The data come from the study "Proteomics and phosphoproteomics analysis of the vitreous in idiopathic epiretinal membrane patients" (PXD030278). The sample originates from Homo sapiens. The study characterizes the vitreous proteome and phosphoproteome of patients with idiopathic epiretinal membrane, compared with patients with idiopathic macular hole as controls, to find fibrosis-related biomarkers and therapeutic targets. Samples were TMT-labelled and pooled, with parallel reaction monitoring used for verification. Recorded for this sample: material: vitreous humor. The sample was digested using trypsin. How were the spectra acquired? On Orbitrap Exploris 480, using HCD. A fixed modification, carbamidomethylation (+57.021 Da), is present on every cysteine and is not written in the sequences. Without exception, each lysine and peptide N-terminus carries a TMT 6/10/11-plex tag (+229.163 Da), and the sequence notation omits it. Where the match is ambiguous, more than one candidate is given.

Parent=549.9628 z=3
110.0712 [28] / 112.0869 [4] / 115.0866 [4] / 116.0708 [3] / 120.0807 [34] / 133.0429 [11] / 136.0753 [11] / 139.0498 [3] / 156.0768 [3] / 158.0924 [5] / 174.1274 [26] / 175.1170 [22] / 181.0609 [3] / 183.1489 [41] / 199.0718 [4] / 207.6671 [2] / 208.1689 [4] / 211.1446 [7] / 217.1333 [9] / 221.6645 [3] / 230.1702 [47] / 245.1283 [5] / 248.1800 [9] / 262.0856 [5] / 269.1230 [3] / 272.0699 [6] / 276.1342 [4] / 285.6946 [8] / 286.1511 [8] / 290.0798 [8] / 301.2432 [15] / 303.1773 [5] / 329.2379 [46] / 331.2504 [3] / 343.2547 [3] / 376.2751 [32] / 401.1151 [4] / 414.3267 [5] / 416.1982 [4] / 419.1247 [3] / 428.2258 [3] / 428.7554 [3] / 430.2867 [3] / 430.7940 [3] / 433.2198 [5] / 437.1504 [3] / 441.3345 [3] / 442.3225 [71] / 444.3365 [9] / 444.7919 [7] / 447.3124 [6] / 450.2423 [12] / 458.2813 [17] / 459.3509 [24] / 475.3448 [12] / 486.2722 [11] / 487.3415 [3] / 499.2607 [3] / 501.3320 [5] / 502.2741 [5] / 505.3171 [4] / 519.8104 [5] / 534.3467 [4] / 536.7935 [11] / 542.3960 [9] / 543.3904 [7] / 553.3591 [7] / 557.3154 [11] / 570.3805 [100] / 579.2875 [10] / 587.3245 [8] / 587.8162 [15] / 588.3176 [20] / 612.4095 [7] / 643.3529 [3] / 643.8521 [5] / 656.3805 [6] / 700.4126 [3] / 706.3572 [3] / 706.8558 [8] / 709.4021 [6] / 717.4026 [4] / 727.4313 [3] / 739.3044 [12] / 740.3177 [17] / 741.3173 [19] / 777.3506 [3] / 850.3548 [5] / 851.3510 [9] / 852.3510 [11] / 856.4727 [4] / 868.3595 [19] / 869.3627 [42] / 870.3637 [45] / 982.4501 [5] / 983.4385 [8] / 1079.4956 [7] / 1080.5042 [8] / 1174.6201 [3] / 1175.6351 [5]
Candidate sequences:
1. VIQPIECEFQR (0.99)
Chemical formula: C70[13C]4H119N18[15N]O21S; Precursor mass error: +0.8 ppm; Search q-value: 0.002; Protein match: Follistatin-related protein 5 (FSTL5, Q8N475); Protein positions: 464-474; Taxon: Homo sapiens; Neutral mass: 1646.867 Da; Residues the ladder does not order: P4-I5, E6-C7
What each peak is: 175.1170 -> y1; 303.1773 -> y2; 450.2423 -> y3; 579.2875 -> y4; 868.3595 -> y6; 329.2379 -> b1; 442.3225 -> b2; 570.3805 -> b3; 158.0924 -> y1-NH3; 286.1511 -> y2-NH3; 433.2198 -> y3-NH3; 850.3548 -> y6-H2O; 553.3591 -> b3-NH3; 301.2432 -> a1; 414.3267 -> a2; 401.1151 -> int ECE-H2O; 419.1247 -> int ECE; 437.1504 -> int CEF; 112.0869 -> Imm-R-NH3; 120.0807 -> Imm-F; 133.0429 -> Imm-C(cam); 230.1702 -> cleaved tag